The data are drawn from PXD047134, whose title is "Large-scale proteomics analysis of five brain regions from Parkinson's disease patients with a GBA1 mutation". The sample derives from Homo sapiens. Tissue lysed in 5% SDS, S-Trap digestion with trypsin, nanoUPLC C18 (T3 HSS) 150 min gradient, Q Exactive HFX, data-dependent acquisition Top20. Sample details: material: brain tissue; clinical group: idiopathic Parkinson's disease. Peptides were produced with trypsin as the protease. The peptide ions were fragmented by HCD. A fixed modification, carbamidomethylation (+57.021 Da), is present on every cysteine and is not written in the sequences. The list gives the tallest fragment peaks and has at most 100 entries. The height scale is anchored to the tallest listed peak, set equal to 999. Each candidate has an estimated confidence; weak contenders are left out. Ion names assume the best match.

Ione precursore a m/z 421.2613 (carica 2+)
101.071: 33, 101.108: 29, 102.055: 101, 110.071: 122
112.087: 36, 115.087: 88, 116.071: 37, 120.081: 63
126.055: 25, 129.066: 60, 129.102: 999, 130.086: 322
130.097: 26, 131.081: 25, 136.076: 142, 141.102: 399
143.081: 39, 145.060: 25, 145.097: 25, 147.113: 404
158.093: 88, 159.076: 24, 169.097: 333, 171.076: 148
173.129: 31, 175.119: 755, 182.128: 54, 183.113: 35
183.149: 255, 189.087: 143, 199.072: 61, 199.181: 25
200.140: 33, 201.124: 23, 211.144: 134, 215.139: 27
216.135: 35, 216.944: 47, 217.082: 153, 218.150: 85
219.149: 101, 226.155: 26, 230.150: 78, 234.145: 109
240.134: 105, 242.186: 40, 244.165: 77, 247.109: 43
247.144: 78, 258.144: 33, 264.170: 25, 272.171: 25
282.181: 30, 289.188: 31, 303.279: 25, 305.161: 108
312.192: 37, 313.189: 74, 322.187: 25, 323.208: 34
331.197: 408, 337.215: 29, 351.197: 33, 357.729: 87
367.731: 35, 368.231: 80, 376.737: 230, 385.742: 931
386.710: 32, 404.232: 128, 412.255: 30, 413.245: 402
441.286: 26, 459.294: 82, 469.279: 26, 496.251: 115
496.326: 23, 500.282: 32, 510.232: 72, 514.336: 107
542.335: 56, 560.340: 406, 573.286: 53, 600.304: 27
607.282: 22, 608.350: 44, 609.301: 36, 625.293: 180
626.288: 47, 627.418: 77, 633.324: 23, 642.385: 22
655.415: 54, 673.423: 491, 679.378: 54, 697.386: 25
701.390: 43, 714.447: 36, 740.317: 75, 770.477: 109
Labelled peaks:
- 147.11: y1 +K
- 234.15: y2 +S
- 331.20: y3 +P
- 459.29: y4 +K
- 230.15: y4^2
- 560.34: y5 +T
- 673.42: y6 +L
- 337.22: y6^2
- 770.48: y7 +P
- 385.74: y7^2
- 169.10: b2 +AP
- 282.18: b3 +L
- 129.10: y1-18
- 130.09: y1-17
- 216.14: y2-18
- 313.19: y3-18
- 441.29: y4-18
- 542.34: y5-18
- 655.42: y6-18
- 376.74: y7-18^2
- 264.17: b3-18
- 141.10: a2
- 412.26: p-18^2
- 183.15: PL-28 internal
- 211.14: PL internal
- 215.14: LT internal
- 226.16: KP internal
- 312.19: PLT internal
- 101.11: imm. K
Leading candidate: APLTKPSK
Confidence in the match: secure, 99%
Lower-ranked matches: n/a
Elemental formula: C38H68N10O11; Monoisotopic mass: 840.5069 Da; Error: +1.4 ppm; Explained intensity: 54%; Cleavages seen: 7 of 7; Residues the ladder does not order: none